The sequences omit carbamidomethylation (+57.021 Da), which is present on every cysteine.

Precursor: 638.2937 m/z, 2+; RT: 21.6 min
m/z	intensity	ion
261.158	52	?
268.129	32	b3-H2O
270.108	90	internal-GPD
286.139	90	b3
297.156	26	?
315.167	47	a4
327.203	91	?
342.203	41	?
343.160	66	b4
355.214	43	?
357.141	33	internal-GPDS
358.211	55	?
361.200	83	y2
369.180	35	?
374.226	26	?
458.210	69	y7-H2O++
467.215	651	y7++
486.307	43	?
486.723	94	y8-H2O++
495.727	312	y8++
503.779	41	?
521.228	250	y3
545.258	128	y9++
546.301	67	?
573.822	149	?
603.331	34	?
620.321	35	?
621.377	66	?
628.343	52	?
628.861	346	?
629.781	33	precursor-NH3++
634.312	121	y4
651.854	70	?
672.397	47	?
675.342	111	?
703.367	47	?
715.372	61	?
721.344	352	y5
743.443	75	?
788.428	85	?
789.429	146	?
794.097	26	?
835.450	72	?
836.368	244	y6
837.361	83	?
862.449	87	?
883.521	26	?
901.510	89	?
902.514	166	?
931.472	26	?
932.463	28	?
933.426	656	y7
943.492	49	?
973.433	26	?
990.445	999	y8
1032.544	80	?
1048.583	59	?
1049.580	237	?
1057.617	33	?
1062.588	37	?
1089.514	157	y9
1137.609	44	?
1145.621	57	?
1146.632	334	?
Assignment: GEVGPDSLCWR
Confidence in the match: high
Calculated monoisotopic mass: 1274.5714 Da; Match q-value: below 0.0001; Neutral mass: 1274.573 Da; Residues whose order the peaks leave open: G1-E2, W10-R11
Apparently also in the isolation window: KPFLLEANVSR (2+), giving 486.307 = b4 | 546.301 = y5 | 675.342 = y6 | 788.428 = y7 | 901.510 = y8 | 1048.583 = y9

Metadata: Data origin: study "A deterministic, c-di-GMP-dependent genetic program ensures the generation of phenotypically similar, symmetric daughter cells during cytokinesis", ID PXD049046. Origin (species): Myxococcus xanthus. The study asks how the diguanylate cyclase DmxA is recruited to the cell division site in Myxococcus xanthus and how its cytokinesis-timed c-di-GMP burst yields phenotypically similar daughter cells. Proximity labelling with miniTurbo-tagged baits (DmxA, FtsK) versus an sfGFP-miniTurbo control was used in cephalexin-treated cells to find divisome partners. Conditions of this sample: material: cells; treatment: biotin 100 µM and cephalexin 35 µg/ml; time: 4 h; medium: 1% CTT liquid medium; extract: streptavidin enrichment of biotinylated proteins, on-bead tryptic digest. The proteins underwent trypsin digestion. Acquisition: HCD on Orbitrap Exploris 480.